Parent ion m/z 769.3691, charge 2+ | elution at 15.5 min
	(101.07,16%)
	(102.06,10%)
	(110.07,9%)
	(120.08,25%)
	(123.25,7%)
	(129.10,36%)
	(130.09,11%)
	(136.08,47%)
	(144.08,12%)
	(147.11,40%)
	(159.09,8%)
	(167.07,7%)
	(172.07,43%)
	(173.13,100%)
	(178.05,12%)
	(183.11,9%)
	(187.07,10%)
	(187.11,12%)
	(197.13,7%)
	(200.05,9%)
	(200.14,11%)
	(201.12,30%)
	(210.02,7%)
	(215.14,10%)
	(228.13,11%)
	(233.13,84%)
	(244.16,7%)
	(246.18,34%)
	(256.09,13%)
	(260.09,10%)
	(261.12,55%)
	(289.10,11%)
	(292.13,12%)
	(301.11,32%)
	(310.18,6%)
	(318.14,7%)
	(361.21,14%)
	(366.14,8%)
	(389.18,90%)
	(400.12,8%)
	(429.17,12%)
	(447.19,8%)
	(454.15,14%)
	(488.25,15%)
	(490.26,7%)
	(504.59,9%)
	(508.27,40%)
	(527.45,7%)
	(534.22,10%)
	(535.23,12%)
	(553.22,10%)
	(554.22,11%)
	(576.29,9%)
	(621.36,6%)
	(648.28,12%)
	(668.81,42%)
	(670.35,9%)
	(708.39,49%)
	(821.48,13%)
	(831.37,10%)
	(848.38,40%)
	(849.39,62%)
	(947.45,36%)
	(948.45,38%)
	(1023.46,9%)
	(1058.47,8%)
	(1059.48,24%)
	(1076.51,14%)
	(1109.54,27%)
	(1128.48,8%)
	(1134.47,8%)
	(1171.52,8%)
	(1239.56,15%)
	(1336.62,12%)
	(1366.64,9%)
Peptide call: (+57.02)-GGEQC(+57.02)QISIFDVK [0.70] or anything else [0.30]
Observed mass: 1536.724 Da
Marked peaks: 101.07 (immonium Q), 102.06 (immonium E), 120.08 (immonium F), 129.10 (y1-H2O+), 130.09 (y1-NH3+), 144.08 (a2+), 147.11 (y1+), 172.07 (b2+), 246.18 (y2+), 301.11 (b3+), 361.21 (y3+), 429.17 (b4+), 508.27 (y4+), 621.36 (y5+), 708.39 (y6+), 821.48 (y7+)

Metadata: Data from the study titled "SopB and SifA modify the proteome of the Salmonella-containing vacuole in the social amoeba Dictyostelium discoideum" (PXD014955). Organisms in this study: Dictyostelium discoideum and Salmonella enterica subsp. enterica serovar Typhimurium str. 14028S. Experimental condition: fraction: gel slice 1. Digestion was done with trypsin. Precursors were fragmented using HCD; instrument: Q Exactive.